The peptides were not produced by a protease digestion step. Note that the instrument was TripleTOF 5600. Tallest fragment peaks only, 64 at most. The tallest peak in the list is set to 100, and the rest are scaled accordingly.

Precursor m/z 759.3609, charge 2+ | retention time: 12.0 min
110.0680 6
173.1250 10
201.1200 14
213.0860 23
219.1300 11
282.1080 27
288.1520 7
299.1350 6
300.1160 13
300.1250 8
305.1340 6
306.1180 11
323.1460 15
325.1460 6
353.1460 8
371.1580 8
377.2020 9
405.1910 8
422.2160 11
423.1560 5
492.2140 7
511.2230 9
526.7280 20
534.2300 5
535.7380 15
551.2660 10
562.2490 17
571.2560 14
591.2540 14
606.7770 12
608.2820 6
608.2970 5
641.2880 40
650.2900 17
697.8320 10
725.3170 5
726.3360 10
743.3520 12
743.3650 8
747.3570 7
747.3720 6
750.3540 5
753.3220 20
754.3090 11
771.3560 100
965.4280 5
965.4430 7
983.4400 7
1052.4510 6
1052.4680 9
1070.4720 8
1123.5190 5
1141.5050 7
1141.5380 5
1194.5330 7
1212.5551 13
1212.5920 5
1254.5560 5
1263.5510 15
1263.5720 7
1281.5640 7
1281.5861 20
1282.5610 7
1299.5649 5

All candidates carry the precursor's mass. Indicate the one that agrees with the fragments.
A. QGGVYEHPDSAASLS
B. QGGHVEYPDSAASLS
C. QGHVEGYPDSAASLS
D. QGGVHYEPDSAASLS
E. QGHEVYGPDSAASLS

C

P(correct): 99%
Peaks accounted for: 201.1200 -> y2-H2O | 213.0860 -> PD internal | 219.1300 -> y2 | 282.1080 -> PDS-H2O internal | 288.1520 -> y3-H2O | 300.1250 -> PDS internal | 305.1340 -> b3-H2O | 306.1180 -> b3-NH3 | 323.1460 -> b3 | 371.1580 -> PDSA internal | 377.2020 -> y4 | 405.1910 -> b4-NH3 | 422.2160 -> b4 | 492.2140 -> b9^2 | 526.7280 -> b10-H2O^2 | 534.2300 -> b5-NH3 | 535.7380 -> b10^2 | 551.2660 -> b5 | 562.2490 -> b11-H2O^2 | 571.2560 -> b11^2 | 591.2540 -> b6-NH3 | 606.7770 -> b12^2 | 608.2820 -> b6 | 641.2880 -> b13-H2O^2 | 650.2900 -> y7 | 697.8320 -> b14-H2O^2 | 743.3520 -> a7 | 747.3570 -> y8 | 750.3540 -> precursor-H2O^2 | 753.3220 -> b7-H2O | 754.3090 -> b7-NH3 | 771.3560 -> b7 | 965.4280 -> b9-H2O | 983.4400 -> b9 | 1052.4510 -> b10-H2O | 1070.4720 -> b10 | 1123.5190 -> b11-H2O | 1141.5050 -> b11 | 1194.5330 -> b12-H2O | 1212.5551 -> b12 | 1281.5640 -> b13-H2O | 1282.5610 -> b13-NH3 | 1299.5649 -> b13